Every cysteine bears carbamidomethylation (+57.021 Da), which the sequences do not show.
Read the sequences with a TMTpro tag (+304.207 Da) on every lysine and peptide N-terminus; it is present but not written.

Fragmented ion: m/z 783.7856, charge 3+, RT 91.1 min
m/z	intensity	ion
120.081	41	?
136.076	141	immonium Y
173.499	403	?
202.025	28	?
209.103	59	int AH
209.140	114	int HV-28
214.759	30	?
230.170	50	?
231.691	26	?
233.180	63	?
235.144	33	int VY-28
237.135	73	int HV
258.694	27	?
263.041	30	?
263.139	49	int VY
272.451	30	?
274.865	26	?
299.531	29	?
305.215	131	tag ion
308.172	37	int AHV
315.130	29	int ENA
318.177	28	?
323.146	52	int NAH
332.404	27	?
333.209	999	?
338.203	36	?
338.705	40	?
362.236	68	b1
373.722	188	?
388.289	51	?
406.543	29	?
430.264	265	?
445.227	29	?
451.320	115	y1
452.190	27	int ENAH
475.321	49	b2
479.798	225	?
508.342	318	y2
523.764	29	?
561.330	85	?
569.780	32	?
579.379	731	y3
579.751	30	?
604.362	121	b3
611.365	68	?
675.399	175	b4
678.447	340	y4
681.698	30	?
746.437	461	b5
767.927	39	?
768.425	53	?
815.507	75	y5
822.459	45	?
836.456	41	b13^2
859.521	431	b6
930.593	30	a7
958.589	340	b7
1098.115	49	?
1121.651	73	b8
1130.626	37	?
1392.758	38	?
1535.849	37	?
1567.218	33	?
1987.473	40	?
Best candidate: GLEAALVYVENAHVAGK
ID confidence: confident, 99%
Mods: only the fixed ones
Formula: C94[13C]14H175N23[15N]4O30
Theoretical neutral mass: 2348.3349 Da
Bond coverage: 13 of 16
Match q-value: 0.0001
Stretches of unproven order: V9-A12

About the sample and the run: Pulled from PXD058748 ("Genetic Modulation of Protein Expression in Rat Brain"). The sample was taken from Rattus norvegicus. Recorded for this sample: material: whole brain. Digestion protease: trypsin. Data were collected with HCD fragmentation on Orbitrap Fusion.